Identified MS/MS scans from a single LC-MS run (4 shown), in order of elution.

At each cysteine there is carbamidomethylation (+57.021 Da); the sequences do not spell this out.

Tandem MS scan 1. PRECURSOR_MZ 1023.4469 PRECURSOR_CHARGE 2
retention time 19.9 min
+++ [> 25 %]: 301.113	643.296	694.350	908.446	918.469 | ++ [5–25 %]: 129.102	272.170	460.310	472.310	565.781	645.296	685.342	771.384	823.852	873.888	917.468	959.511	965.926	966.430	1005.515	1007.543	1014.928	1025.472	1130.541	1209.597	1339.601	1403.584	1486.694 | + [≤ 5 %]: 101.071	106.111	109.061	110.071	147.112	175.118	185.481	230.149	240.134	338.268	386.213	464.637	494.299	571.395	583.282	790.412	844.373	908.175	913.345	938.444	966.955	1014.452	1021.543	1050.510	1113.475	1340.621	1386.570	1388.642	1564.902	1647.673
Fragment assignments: y1+ at 175.118, y2+ at 272.170, y3+ at 386.213, y5+ at 643.296, y6+ at 771.384, y7+ at 908.446, y11+ at 1339.601, y12+ at 1486.694, y13++ at 823.852, y16++ at 965.926, b3+ at 301.113, b12+ at 1403.584, b12-NH3+ at 1386.570, precursor-H2O++ at 1014.452, precursor-NH3++ at 1014.928, imm Q at 101.071, imm H at 110.071, y16++ iso1 at 966.430
Possible sequences:
1. N(+0.98)GQVCFSTQDHKPCNPR	fairly confident
Precursor mass error: -2.5 ppm
Stretches of unproven order: G2-Q3, S7-D10, P13-C14

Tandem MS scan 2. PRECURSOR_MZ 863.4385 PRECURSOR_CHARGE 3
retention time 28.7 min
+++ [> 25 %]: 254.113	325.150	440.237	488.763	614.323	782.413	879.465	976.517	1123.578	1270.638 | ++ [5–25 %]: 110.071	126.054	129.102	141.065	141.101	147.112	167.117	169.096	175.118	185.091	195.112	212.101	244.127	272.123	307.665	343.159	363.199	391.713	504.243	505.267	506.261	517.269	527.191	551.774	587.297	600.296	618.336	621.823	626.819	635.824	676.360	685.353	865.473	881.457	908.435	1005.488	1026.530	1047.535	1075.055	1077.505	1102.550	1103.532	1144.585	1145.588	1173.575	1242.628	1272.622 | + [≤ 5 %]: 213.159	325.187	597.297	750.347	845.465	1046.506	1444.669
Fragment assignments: y1+ at 175.118, y5+ at 517.269, y6+ at 614.323, y6++ at 307.665, y7+ at 685.353, y8+ at 782.413, y8++ at 391.713, y9+ at 879.465, y9++ at 440.237, y10+ at 976.517, y10++ at 488.763, y22++ at 1026.530, y23++ at 1075.055, y24++ at 1123.578, b2+ at 185.091, b3+ at 272.123, b4+ at 343.159, y6-NH3+ at 597.297, b3-H2O+ at 254.113, b4-H2O+ at 325.150, b12-NH3++ at 600.296, a3+ at 244.127, int AP-CO at 141.101, int PP-CO at 167.117, int AP at 169.096, int PP at 195.112, int GGP at 212.101, int APPP at 363.199, int PPPPD at 504.243
Possible sequences:
1. (+42.01)-AASAPPPPDKLEGGGGPAPPPAPPSTGR	fairly confident
Precursor mass error: -3.6 ppm
Stretches of unproven order: A1-A2, P7-A18, P24-G27

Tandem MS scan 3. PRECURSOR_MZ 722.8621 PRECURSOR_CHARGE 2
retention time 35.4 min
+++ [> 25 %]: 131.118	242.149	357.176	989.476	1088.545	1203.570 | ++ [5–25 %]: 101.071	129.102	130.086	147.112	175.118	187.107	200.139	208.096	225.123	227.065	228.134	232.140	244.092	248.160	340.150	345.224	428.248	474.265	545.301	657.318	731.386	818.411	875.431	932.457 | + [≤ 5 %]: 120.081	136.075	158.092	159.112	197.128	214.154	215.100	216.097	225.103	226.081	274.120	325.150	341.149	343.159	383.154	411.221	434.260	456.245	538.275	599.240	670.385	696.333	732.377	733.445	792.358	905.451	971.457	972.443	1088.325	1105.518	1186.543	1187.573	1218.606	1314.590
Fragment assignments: y1+ at 175.118, y2+ at 232.140, y3+ at 345.224, y4+ at 474.265, y5+ at 545.301, y6+ at 731.386, y7+ at 818.411, y8+ at 875.431, y9+ at 932.457, y10+ at 989.476, y11+ at 1088.545, y12+ at 1203.570, b2+ at 242.149, b3+ at 357.176, b4+ at 456.245, b10+ at 971.457, y1-NH3+ at 158.092, y10-NH3+ at 972.443, y12-NH3+ at 1186.543, y13-H2O++ at 657.318, b2-NH3+ at 225.123, b3-NH3+ at 340.150, b8-H2O+ at 696.333, a2+ at 214.154, a4+ at 428.248, int QD-CO at 216.097, int QD at 244.092, int QDV at 343.159, imm Q at 101.071
Possible sequences:
1. LQDVGGGSWAELGR	confident
Precursor mass error: -0.7 ppm
Stretches of unproven order: L1-Q2

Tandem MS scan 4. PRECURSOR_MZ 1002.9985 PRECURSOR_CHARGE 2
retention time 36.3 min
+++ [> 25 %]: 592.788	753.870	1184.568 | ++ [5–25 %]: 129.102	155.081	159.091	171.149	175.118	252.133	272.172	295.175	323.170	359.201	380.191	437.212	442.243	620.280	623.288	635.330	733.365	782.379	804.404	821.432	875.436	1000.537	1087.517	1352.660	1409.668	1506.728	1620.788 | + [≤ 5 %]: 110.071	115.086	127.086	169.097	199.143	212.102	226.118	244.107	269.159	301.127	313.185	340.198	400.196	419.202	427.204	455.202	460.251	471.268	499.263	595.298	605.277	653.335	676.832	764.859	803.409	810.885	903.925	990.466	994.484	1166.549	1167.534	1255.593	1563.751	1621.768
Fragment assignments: y1+ at 175.118, y2+ at 272.172, y3+ at 359.201, y4+ at 460.251, y5+ at 620.280, y6+ at 733.365, y7+ at 804.404, y8+ at 875.436, y9+ at 990.466, y10+ at 1087.517, y11+ at 1184.568, y11++ at 592.788, y12+ at 1255.593, y13+ at 1352.660, y13++ at 676.832, y14+ at 1409.668, y15+ at 1506.728, y15++ at 753.870, y16+ at 1563.751, y16++ at 782.379, y17+ at 1620.788, y17++ at 810.885, y18++ at 903.925, b2+ at 199.143, b4+ at 442.243, b5+ at 499.263, b7+ at 653.335, b9+ at 821.432, y11-H2O+ at 1166.549, y11-NH3+ at 1167.534, b7-H2O+ at 635.330, b9-H2O+ at 803.409, a2+ at 171.149, a5+ at 471.268, precursor-NH3++ at 994.484, int GP-CO at 127.086, int GP at 155.081, int PA at 169.097, int GGP at 212.102, int GPA at 226.118, int WG at 244.107, int PGP at 252.133, int WGG at 301.127, int PGPA at 323.170, int VWGG at 400.196, imm W at 159.091
Possible sequences:
1. VVWGGPGPAPPDAALCTSPR	confident
Precursor mass error: -3.1 ppm
Stretches of unproven order: none

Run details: Material from Homo sapiens was analysed. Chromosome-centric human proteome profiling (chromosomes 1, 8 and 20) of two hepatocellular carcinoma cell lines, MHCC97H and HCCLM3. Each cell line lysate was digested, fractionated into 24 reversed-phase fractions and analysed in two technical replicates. The sample: run type: fraction series; strain: MHCC97H; material: cells; health: hepatocellular carcinoma; method: Q Exactive, data-dependent LC-MS/MS. Precursors were fragmented using HCD.